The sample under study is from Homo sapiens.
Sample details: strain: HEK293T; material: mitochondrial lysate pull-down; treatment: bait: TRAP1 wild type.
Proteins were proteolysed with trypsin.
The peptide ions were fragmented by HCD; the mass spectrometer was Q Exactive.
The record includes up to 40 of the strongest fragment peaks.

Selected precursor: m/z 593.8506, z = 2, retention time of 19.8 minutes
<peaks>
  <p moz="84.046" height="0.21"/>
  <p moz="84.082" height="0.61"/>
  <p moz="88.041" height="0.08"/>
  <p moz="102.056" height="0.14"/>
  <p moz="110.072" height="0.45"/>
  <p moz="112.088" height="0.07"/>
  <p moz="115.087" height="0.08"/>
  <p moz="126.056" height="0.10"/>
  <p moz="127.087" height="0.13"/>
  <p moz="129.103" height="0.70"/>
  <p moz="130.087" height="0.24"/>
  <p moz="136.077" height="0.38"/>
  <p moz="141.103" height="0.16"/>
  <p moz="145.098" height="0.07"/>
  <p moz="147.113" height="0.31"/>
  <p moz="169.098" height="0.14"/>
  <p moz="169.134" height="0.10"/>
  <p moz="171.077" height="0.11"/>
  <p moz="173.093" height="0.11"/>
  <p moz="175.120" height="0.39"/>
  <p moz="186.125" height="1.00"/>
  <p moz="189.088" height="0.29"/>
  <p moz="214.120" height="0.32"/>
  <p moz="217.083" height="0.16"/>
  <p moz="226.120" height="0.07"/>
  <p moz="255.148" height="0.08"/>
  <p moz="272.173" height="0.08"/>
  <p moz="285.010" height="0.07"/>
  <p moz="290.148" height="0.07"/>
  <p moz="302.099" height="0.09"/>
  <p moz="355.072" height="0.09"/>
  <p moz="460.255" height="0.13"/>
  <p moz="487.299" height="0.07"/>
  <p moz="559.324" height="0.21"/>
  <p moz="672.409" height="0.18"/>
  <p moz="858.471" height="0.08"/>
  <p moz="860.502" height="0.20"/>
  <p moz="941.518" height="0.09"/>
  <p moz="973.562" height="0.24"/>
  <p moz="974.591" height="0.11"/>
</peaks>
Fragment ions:
84.082 → imm K-NH3
112.088 → imm R-NH3
129.103 → y1-H2O
130.087 → y1-NH3
147.113 → y1
186.125 → a2
214.120 → b2
487.299 → y9^2
860.502 → y8
941.518 → b9
Sequence: NVLGSRVTNVK (highly likely, 90%)
Elemental formula: C50H91N17O16 | Error: +3.1 ppm | Bond coverage: 4 of 10 | Taxon: Homo sapiens | Neutral mass: 1185.687 Da